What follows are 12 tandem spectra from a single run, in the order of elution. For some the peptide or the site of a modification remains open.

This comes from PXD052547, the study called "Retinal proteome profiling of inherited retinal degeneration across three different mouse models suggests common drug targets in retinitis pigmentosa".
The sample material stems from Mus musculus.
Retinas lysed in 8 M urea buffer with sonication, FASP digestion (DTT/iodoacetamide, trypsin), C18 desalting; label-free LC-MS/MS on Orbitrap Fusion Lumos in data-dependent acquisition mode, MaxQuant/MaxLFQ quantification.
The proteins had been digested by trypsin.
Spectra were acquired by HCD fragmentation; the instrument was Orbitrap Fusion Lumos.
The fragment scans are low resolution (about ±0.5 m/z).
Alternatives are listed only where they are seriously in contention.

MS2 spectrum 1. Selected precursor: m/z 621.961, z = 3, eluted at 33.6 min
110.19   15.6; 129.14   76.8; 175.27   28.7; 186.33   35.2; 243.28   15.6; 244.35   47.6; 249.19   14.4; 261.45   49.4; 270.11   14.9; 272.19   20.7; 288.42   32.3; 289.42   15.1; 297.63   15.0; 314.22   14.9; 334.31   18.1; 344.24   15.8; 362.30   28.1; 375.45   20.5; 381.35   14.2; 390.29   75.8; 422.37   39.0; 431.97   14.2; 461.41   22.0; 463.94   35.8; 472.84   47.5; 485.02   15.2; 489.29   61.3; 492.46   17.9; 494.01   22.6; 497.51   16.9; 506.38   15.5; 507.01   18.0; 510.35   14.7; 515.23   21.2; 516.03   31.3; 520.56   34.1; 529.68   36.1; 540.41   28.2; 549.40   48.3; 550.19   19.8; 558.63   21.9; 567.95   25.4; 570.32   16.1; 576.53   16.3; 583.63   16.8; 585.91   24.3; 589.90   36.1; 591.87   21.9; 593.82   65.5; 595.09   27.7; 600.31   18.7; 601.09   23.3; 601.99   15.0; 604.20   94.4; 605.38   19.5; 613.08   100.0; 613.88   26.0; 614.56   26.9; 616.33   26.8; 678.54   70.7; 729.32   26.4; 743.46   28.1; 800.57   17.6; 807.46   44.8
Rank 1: KLMHM[Oxidation]ADTIEEGTM[Oxidation]PK
Confidence in the match: 0.80
Alternatives: KLM[Oxidation]HMADTIEEGTM[Oxidation]PK 0.20
Protein: Guanine nucleotide-binding protein G(t) subunit alpha-1 (Gnat1, P20612)
Protein's organism: Mus musculus
Neutral mass: 1862.861 Da
Matched peaks, assuming the first: [(110.19, "imm. H"), (129.14, "y1-H2O"), (244.35, "y2"), (422.37, "b7 2+"), (472.84, "b8 2+"), (510.35, "b4"), (529.68, "b9 2+"), (549.40, "y5"), (593.82, "b10 2+"), (604.20, "y11 2+"), (616.33, "precursor-H2O 3+"), (678.54, "y6"), (807.46, "y7")]

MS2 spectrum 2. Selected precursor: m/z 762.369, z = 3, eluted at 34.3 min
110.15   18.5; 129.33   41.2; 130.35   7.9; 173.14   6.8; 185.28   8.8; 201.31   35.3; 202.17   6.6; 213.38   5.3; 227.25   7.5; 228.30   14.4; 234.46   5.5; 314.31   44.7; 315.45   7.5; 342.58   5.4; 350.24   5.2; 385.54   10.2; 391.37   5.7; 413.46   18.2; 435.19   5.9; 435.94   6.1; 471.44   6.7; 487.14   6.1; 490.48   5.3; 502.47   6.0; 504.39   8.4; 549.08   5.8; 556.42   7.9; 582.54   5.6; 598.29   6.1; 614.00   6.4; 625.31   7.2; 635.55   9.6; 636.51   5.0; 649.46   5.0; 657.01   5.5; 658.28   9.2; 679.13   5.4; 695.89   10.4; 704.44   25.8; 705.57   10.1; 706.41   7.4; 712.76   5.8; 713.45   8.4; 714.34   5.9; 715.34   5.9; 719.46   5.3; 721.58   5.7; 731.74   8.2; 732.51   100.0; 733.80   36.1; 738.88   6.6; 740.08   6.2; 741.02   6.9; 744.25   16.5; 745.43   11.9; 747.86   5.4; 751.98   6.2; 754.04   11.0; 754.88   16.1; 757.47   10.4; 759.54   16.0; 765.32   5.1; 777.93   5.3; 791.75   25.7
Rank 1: AEIVKYPEEDNQHPSSAQSR
Confidence in the match: 0.90
Share of listed intensity explained: 43%
Bonds covered: 8 of 19
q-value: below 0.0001
Protein: Ras-related protein Rab-28 (Rab28, A0A0J9YV85)
Protein's organism: Mus musculus
Neutral mass: 2284.085 Da
Matched peaks: [(110.15, "imm. H"), (201.31, "b2"), (314.31, "b3"), (413.46, "b4"), (556.42, "y10 2+"), (614.00, "y11 2+"), (635.55, "y6"), (636.51, "y6 isotope"), (658.28, "y17 3+"), (695.89, "y18 3+"), (704.44, "b6"), (705.57, "b6 isotope"), (732.51, "y7"), (791.75, "y14 2+")]

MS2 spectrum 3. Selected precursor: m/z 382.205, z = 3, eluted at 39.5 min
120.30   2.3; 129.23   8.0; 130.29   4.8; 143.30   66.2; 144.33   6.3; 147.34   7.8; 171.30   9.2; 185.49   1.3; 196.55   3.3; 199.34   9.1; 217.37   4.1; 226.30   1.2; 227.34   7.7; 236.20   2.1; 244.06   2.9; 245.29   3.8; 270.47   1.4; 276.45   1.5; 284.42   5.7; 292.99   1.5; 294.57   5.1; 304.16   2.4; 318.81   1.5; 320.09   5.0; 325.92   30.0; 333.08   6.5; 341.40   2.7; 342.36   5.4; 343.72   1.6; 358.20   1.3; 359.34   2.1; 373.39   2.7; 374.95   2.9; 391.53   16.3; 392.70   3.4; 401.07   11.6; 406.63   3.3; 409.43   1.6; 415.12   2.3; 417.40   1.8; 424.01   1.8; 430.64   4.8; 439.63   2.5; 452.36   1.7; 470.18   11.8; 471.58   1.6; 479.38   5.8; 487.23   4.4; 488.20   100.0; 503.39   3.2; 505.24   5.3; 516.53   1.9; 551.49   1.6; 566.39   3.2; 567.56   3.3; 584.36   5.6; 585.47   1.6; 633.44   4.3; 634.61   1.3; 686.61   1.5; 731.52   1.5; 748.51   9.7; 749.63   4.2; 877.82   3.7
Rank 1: GIPEDKNPFK
Confidence in the match: 0.99
Share of listed intensity explained: 63%
Bonds covered: 6 of 9
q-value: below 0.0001
Neutral mass: 1143.593 Da
Matched peaks: [(120.30, "imm. F"), (129.23, "y1-H2O"), (143.30, "a2"), (147.34, "y1"), (171.30, "b2"), (199.34, "b4 2+"), (325.92, "y8 3+"), (373.39, "y3-H2O"), (374.95, "y6 2+"), (391.53, "y3"), (392.70, "y3 isotope"), (439.63, "y7 2+"), (488.20, "y8 2+"), (633.44, "y5"), (634.61, "y5 isotope"), (748.51, "y6"), (749.63, "y6 isotope")]

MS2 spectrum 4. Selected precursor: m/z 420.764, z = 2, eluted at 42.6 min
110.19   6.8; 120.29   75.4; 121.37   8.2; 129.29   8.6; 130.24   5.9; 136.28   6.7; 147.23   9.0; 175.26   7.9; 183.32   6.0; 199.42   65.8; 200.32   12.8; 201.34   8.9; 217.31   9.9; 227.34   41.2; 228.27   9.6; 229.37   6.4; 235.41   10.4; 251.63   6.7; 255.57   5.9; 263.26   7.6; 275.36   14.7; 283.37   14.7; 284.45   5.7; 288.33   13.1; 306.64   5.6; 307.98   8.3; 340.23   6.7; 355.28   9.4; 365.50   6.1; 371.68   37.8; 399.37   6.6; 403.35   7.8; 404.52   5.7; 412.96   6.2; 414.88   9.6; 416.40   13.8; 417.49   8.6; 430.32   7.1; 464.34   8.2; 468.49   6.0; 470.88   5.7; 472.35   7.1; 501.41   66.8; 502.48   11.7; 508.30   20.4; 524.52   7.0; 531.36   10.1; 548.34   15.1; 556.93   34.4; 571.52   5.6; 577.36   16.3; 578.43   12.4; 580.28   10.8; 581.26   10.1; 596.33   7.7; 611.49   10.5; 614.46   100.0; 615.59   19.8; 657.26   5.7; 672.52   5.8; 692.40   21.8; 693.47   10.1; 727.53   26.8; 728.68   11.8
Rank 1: IILPEGAK
Confidence in the match: 0.90
Share of listed intensity explained: 39%
Bonds covered: 5 of 7
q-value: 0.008
Protein: Dolichyl-diphosphooligosaccharide--protein glycosyltransferase subunit 1 (Rpn1, Q91YQ5)
Protein's organism: Mus musculus
Neutral mass: 839.513 Da
Matched peaks: [(147.23, "y1"), (199.42, "a2"), (227.34, "b2"), (275.36, "y3"), (307.98, "y6 2+"), (340.23, "b3"), (501.41, "y5"), (502.48, "y5 isotope"), (614.46, "y6"), (615.59, "y6 isotope"), (727.53, "y7"), (728.68, "y7 isotope")]

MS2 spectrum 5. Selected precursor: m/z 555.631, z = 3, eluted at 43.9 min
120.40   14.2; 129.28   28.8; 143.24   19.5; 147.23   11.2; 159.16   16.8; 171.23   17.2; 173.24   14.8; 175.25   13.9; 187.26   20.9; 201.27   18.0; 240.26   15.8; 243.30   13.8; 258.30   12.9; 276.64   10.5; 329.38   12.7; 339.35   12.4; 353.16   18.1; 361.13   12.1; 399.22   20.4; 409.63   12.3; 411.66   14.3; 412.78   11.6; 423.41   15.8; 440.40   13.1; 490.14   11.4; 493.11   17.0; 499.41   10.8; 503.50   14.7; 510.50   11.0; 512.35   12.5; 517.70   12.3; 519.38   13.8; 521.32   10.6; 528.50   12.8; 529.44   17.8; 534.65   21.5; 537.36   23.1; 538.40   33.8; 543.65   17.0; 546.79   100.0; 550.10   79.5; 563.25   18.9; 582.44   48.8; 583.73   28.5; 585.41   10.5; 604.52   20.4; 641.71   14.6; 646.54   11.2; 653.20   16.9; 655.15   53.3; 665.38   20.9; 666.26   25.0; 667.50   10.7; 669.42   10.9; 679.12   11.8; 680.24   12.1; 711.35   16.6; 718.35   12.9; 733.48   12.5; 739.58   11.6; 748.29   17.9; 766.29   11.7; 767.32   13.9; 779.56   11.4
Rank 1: GLSVTAEQITPHGAGAR
Confidence in the match: 0.98
Share of listed intensity explained: 17%
Bonds covered: 7 of 16
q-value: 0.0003
Protein: ATPase family, AAA domain containing 2B (Atad2b, E9Q166)
Protein's organism: Mus musculus
Neutral mass: 1663.871 Da
Matched peaks: [(143.24, "a2"), (171.23, "b2"), (175.25, "y1"), (240.26, "b3-H2O"), (258.30, "b3"), (440.40, "y9 2+ or b5-H2O"), (529.44, "b6"), (604.52, "y12 2+"), (655.15, "y13 2+"), (665.38, "y7")]

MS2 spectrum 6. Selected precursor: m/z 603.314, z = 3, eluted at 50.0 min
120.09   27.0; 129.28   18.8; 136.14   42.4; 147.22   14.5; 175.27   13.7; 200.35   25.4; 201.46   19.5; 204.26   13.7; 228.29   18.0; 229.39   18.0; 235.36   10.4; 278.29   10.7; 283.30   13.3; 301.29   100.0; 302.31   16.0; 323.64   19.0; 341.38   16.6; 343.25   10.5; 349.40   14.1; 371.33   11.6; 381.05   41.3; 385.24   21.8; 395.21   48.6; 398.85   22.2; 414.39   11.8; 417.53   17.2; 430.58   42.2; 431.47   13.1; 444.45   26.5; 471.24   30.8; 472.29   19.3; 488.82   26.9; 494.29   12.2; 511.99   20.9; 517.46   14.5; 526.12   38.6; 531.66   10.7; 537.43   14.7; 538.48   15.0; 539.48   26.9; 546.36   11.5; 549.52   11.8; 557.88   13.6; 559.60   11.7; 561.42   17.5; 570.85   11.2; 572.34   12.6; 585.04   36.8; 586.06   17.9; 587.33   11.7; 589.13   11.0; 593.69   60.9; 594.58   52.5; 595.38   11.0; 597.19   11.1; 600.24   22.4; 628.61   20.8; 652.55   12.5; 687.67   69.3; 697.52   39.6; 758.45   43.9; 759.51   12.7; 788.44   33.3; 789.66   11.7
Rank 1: FLRPNC[Carbamidomethyl]VYASEGLPGK
Confidence in the match: 0.99
Share of listed intensity explained: 34%
Bonds covered: 10 of 15
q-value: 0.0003
Protein: Potassium voltage-gated channel subfamily B member 1 (Kcnb1, Q03717)
Protein's organism: Mus musculus
Neutral mass: 1806.920 Da
Matched peaks: [(120.09, "imm. F"), (136.14, "imm. Y"), (147.22, "y1"), (204.26, "y2"), (301.29, "y3"), (414.39, "y4"), (444.45, "b7 2+"), (471.24, "y5"), (526.12, "b8 2+"), (561.42, "b9 2+"), (600.24, "y6"), (687.67, "y7 or y13-H2O 2+"), (758.45, "y8"), (759.51, "y8 isotope"), (788.44, "b6")]

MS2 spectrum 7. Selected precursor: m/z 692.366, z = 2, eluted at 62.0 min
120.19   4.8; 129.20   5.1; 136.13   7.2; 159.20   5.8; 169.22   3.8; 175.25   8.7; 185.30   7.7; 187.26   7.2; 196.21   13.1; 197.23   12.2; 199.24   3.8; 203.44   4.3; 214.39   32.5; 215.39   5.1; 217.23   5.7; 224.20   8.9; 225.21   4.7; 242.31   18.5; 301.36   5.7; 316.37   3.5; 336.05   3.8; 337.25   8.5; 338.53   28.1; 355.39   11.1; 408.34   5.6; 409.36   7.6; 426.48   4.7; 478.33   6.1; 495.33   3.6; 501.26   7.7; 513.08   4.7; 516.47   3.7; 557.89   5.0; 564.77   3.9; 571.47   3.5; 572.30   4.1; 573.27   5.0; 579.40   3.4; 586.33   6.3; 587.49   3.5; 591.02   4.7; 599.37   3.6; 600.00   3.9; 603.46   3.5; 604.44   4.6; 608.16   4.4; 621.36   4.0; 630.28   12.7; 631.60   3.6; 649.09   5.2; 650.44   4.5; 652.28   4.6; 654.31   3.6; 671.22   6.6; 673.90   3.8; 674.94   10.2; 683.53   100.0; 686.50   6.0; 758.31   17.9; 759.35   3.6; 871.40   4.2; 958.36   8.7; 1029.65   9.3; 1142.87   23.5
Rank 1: QILASLQEYYR
Confidence in the match: 0.99
Share of listed intensity explained: 59%
Bonds covered: 7 of 10
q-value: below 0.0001
Protein: Interphotoreceptor matrix proteoglycan 1 (Impg1, Q8R1W8)
Protein's organism: Mus musculus
Neutral mass: 1382.717 Da
Matched peaks: [(136.13, "imm. Y"), (175.25, "y1"), (214.39, "a2"), (224.20, "b2-H2O"), (242.31, "b2"), (337.25, "b3-H2O"), (338.53, "y2 or b3-NH3"), (355.39, "b3"), (408.34, "b4-H2O"), (409.36, "b4-NH3"), (426.48, "b4"), (495.33, "b5-H2O"), (501.26, "y3"), (630.28, "y4"), (683.53, "precursor-H2O 2+"), (758.31, "y5"), (759.35, "y5 isotope"), (958.36, "y7"), (1029.65, "y8"), (1142.87, "y9")]

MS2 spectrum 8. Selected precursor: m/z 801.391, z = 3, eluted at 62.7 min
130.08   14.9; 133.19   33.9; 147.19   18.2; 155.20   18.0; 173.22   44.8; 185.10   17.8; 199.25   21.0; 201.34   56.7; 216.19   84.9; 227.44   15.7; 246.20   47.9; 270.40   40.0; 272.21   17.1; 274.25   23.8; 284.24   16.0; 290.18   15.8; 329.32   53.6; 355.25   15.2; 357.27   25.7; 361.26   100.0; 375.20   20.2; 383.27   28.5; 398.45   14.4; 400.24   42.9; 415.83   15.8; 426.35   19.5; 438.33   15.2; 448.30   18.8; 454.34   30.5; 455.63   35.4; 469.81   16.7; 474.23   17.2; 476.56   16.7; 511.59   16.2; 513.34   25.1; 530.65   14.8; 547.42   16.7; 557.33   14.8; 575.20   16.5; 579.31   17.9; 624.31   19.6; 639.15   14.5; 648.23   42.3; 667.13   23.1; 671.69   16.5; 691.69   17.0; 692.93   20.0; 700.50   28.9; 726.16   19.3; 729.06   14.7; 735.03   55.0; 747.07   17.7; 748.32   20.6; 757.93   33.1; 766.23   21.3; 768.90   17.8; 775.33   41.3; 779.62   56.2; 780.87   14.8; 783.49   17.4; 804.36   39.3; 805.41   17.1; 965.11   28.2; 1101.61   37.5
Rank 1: AEC[Carbamidomethyl]LTSLLDGHNDTPAQMSTLK
Confidence in the match: 0.90
Share of listed intensity explained: 31%
Bonds covered: 10 of 21
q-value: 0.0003
Protein: Potassium voltage-gated channel subfamily V member 2 (Kcnv2, Q8CFS6)
Protein's organism: Mus musculus
Neutral mass: 2401.151 Da
Matched peaks: [(147.19, "y1"), (173.22, "a2"), (201.34, "b2"), (361.26, "y3 or b3"), (438.33, "y8 2+"), (448.30, "y4"), (474.23, "b4"), (557.33, "b5-H2O"), (575.20, "b5"), (579.31, "y5"), (700.50, "y13 2+"), (735.03, "y20 3+"), (757.93, "y14 2+"), (775.33, "b7"), (965.11, "y18 2+"), (1101.61, "y20 2+")]

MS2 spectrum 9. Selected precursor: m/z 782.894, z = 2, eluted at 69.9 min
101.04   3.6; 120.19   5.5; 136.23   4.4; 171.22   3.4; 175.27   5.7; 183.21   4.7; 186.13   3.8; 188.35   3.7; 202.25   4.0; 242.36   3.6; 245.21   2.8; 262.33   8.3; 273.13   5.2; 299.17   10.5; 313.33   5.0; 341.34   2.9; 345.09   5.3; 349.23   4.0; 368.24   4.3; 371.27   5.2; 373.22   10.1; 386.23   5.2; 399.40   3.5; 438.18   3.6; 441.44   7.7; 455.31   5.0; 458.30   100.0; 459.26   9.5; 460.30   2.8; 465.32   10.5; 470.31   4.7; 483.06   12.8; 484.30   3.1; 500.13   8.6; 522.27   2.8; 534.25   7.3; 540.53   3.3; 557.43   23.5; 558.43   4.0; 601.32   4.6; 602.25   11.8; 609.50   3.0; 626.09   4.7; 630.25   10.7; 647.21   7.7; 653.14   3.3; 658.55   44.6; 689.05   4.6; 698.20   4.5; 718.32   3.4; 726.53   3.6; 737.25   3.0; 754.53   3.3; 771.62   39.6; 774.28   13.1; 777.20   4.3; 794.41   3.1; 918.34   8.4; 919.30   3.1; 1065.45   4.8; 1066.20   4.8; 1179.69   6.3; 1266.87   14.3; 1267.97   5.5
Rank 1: unknown
Neutral mass: 1563.773 Da

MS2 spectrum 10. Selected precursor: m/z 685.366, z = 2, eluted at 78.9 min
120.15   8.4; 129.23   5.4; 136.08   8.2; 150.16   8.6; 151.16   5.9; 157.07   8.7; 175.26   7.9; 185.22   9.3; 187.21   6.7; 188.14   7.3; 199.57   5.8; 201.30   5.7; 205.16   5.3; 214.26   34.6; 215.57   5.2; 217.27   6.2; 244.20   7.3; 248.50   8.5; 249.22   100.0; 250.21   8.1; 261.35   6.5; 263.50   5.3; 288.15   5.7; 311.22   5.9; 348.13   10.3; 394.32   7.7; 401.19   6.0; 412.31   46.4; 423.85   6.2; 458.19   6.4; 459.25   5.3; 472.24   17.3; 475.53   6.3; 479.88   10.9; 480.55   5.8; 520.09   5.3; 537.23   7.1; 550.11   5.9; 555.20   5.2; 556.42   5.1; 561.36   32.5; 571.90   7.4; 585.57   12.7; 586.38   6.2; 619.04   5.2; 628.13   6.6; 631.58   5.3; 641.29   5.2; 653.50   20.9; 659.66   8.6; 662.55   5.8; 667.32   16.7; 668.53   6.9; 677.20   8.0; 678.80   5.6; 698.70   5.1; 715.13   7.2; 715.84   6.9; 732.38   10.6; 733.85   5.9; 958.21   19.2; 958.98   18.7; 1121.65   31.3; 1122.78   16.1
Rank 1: TM[Oxidation]YPEFLALLR
Confidence in the match: 0.99
Share of listed intensity explained: 46%
Bonds covered: 7 of 10
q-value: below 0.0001
Protein: Isoform 2 of C-terminal-binding protein 2 (Ctbp2, P56546-2)
Protein's organism: Mus musculus
Neutral mass: 1368.717 Da
Matched peaks: [(120.15, "imm. F"), (136.08, "imm. Y"), (157.07, "y1-H2O"), (175.26, "y1"), (249.22, "b2"), (288.15, "y2"), (394.32, "b3-H2O"), (412.31, "b3"), (472.24, "y4"), (479.88, "y8 2+"), (561.36, "y9 2+"), (585.57, "y5"), (586.38, "y5 isotope"), (732.38, "y6"), (1121.65, "y9"), (1122.78, "y9 isotope")]

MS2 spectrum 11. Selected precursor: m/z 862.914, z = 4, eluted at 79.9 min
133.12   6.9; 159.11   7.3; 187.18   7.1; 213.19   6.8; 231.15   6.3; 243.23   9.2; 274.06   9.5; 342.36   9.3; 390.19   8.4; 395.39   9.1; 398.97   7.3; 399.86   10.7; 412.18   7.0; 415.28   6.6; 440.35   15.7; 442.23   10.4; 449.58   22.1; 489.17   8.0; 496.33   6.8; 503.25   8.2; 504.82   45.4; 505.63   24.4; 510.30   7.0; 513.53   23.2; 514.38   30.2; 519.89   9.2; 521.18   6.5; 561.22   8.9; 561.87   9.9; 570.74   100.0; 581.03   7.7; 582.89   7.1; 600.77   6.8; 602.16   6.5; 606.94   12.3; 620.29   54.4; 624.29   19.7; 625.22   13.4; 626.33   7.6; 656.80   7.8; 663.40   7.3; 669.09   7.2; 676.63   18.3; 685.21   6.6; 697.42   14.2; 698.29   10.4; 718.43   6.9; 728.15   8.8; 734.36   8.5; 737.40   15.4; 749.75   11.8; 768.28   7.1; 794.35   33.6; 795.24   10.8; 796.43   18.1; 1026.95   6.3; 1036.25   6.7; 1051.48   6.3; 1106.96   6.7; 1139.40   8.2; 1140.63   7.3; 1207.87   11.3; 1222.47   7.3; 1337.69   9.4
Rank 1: NRAPEEVTELVLDNC[Carbamidomethyl]LC[Carbamidomethyl]VNGEIEGLNDTFK
Confidence in the match: 0.99
Share of listed intensity explained: 47%
Bonds covered: 14 of 29
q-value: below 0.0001
Protein: Acidic leucine-rich nuclear phosphoprotein 32 family member E (Anp32e, P97822)
Protein's organism: Mus musculus
Neutral mass: 3447.627 Da
Matched peaks: [(243.23, "a2"), (395.39, "y3"), (449.58, "b8 2+"), (504.82, "b9-H2O 2+"), (510.30, "y4"), (570.74, "b10 2+"), (620.29, "b11 2+"), (624.29, "y5"), (676.63, "b12 2+"), (697.42, "b6"), (718.43, "y13 2+"), (734.36, "b13 2+"), (737.40, "y6"), (794.35, "y7"), (795.24, "y7 isotope"), (796.43, "b7"), (1222.47, "y11")]

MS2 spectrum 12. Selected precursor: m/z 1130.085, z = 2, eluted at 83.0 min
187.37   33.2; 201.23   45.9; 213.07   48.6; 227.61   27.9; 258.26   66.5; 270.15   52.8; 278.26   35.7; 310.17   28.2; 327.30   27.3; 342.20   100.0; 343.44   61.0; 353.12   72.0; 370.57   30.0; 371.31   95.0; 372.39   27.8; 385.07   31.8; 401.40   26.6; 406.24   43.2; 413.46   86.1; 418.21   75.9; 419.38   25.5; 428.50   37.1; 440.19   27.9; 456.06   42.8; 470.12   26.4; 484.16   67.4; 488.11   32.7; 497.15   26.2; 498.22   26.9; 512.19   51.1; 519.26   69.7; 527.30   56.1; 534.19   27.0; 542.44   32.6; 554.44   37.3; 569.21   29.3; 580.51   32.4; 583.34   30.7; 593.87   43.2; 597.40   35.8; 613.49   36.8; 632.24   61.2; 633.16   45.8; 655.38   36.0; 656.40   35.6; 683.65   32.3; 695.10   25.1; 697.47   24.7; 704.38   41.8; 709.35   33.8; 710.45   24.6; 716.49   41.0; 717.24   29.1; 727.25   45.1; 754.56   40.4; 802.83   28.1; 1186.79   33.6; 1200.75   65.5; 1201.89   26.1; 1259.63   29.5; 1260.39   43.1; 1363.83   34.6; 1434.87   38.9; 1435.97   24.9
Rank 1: SVAILTSGVTAGAAEEFTYIMK
Confidence in the match: 0.90
Share of listed intensity explained: 16%
Bonds covered: 8 of 21
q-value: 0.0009
Protein: Retinol-binding protein 3 (Rbp3, P49194)
Protein's organism: Mus musculus
Neutral mass: 2258.155 Da
Matched peaks: [(258.26, "b3"), (278.26, "y2"), (371.31, "b4"), (372.39, "b4 isotope"), (484.16, "b5"), (554.44, "y4"), (655.38, "y5"), (716.49, "y13 2+"), (1259.63, "y11")]